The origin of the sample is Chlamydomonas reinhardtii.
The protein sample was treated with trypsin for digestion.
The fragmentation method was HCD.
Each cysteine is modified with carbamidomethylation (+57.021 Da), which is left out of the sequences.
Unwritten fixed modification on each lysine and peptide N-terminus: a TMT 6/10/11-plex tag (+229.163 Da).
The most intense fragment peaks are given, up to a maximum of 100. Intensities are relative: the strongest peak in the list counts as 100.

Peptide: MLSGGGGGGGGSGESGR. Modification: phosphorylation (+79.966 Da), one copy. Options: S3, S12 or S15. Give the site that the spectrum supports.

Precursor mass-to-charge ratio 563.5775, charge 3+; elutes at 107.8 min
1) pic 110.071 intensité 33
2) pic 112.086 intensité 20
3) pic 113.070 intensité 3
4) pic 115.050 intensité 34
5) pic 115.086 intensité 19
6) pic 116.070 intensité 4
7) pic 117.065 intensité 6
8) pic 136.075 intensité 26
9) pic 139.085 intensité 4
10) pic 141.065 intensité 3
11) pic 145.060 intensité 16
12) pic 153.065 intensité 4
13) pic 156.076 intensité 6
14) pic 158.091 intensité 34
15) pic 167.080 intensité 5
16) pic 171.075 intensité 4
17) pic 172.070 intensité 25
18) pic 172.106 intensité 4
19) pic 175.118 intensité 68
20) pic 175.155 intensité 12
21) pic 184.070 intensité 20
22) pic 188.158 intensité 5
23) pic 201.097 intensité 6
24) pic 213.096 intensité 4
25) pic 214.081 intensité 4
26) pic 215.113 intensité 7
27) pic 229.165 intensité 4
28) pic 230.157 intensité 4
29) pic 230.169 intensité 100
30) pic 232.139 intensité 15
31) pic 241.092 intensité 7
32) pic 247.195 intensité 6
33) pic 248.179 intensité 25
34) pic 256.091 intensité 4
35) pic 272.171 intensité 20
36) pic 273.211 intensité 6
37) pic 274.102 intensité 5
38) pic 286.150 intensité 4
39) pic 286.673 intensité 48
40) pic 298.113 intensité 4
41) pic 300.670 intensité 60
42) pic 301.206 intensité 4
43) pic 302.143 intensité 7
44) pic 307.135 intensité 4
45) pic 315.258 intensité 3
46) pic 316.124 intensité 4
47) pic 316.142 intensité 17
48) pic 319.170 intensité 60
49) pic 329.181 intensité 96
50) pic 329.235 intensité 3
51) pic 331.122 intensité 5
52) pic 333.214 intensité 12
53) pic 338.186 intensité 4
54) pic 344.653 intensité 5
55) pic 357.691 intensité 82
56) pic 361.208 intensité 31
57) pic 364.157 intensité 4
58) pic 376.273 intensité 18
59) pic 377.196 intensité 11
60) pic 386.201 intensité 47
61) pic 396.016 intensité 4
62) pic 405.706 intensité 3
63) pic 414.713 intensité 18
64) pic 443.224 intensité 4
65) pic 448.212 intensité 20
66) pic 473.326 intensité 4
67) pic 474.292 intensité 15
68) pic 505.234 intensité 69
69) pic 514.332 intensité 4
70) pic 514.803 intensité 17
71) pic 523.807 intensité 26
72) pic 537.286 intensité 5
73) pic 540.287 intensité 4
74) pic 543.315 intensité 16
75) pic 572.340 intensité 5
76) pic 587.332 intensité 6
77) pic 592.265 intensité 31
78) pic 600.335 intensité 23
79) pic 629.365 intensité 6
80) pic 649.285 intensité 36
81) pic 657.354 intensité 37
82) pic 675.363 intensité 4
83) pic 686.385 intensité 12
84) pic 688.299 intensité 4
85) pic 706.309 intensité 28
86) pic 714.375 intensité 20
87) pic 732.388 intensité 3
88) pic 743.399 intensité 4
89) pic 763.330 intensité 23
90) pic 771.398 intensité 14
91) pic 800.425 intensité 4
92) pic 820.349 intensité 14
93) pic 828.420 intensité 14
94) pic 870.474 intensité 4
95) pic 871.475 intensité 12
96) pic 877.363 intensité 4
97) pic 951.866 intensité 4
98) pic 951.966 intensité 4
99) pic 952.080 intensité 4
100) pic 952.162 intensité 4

S3, not S12, is consistent with y(6) at 592.265, y(7) at 649.285 and y(8) at 706.309. S3, not S15, is consistent with y(3) at 319.170, y(5) at 505.234 and y(7) at 649.285. So it is S3: MLS[Phospho]GGGGGGGGSGESGR.

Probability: 90%
Explained peaks: 230.17 [whole tag] | 505.23 [y(5)] | 175.12 [y(1)] | 319.17 [y(3)] | 657.35 [b(5)-H3PO4] | 649.29 [y(7)] | 158.09 [y(1)-NH3] | 592.27 [y(6)] | 361.21 [b(1)] | 706.31 [y(8)] | 172.07 [internal GGG] | 763.33 [y(9)] | 600.34 [b(4)-H3PO4] | 448.21 [y(4)] | 714.38 [b(6)-H3PO4] | 112.09 [Imm-R-NH3] | 316.14 [y(7)-H2O²⁺] | 543.32 [b(3)-H3PO4] | 232.14 [y(2)] | 474.29 [b(2)] | 771.40 [b(7)-H3PO4] | 820.35 [y(10)] | 828.42 [b(8)-H3PO4] | 333.21 [a(1)] | 215.11 [y(2)-NH3] | 302.14 [y(3)-NH3] | 344.65 [y(8)-H2O²⁺] | 331.12 [internal GSGE] | 274.10 [internal SGE] | 688.30 [y(8)-H2O] | 256.09 [internal SGE-H2O] | 877.36 [y(11)]